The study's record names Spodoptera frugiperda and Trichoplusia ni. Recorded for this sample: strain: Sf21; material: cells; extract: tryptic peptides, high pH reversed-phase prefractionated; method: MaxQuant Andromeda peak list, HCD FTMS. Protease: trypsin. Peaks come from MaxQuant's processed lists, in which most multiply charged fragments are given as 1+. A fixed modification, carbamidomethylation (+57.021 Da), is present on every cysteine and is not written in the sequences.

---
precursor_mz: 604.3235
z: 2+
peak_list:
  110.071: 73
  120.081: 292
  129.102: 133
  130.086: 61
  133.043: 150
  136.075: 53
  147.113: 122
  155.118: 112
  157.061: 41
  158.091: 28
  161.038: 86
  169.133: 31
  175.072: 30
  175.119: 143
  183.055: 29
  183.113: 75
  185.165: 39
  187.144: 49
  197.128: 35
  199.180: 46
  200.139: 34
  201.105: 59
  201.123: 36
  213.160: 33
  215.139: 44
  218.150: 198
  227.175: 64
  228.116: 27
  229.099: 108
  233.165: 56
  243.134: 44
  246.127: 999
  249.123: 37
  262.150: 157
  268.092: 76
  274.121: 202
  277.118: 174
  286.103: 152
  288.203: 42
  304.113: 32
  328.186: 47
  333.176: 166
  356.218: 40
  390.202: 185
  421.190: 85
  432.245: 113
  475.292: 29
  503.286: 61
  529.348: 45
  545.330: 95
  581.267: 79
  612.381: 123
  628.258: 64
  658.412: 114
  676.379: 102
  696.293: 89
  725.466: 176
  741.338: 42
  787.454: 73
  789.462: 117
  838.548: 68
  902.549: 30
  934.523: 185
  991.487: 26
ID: CLFELLVDAK
Conf.: 0.99
Runners-up: -
PTMs: only the fixed ones
Monoisotopic mass: 1206.6318 Da
Precursor mass error: +0.5 ppm
Matched intensity: 61%
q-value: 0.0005
Annotation: 147.113 = y1; 218.150 = y2; 333.176 = y3; 432.245 = y4; 545.330 = y5; 658.412 = y6; 787.454 = y7; 934.523 = y8; 274.121 = b2; 421.190 = b3; 129.102 = y1-18; 130.086 = y1-17; 200.139 = y2-18; 201.123 = y2-17; 133.043 = a1; 246.127 = a2; 185.165 = int LV-28; 199.180 = int LL-28; 213.160 = int LV; 215.139 = int EL-28; 227.175 = int LL; 243.134 = int EL; 249.123 = int FE-28; 277.118 = int FE; 328.186 = int LVD; 356.218 = int ELL; 390.202 = int LFE; 503.286 = int LFEL; 120.081 = immonium F